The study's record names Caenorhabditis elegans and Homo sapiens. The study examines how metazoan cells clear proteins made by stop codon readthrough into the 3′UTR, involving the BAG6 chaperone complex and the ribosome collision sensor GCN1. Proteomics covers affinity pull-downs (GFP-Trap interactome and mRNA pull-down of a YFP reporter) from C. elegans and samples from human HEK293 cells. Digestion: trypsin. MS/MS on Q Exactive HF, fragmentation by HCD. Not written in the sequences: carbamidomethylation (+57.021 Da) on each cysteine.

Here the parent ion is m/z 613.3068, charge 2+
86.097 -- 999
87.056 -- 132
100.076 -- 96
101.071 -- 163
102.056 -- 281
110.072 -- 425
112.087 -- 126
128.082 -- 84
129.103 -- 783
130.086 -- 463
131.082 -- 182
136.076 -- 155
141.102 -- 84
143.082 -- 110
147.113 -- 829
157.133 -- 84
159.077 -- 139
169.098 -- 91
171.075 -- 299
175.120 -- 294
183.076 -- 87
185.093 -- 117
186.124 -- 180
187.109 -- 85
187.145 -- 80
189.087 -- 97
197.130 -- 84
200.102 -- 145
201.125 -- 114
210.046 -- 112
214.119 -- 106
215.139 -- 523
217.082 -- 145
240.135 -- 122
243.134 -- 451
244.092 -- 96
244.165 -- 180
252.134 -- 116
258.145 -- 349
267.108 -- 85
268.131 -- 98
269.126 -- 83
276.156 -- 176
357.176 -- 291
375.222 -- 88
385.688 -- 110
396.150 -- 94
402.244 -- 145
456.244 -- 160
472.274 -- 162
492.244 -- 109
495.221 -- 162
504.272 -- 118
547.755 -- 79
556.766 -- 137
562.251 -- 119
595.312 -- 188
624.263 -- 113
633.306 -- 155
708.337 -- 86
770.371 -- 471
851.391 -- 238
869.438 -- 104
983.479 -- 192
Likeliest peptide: LENVHEEVEK
Conf.: high, 99%
Mods: none | Chemical formula: C52H84N14O20 | Calculated mass: 1224.5986 Da | Error: +0.3 ppm | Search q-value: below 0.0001 | Source protein: Protein LTV1 homolog (T23D8.3, O02327) | Residues: 65-74 | Species: Caenorhabditis elegans | Observed mass: 1224.599 Da
Interpreted peaks: 86.097 [imm. L/I] | 147.113 [y1] | 129.103 [y1-H2O] | 215.139 [a2] | 770.371 [y6] | 130.086 [y1-NH3] | 243.134 [b2] | 110.072 [imm. H] | 258.145 [y2-H2O] | 357.176 [b3] | 102.056 [imm. E] | 851.391 [b7] | 983.479 [y8] | 186.124 [int. NV-CO] | 276.156 [y2] | 495.221 [int. VHEE] | 456.244 [b4] | 633.306 [y5] | 556.766 [y9^2] | 87.056 [imm. N] | 504.272 [y4] | 385.688 [y6^2] | 492.244 [y8^2] | 214.119 [int. NV] | 869.438 [y7] | 244.092 [int. EN] | 396.150 [int. HEE] | 375.222 [y3] | 267.108 [int. HE] | 547.755 [y9-H2O^2]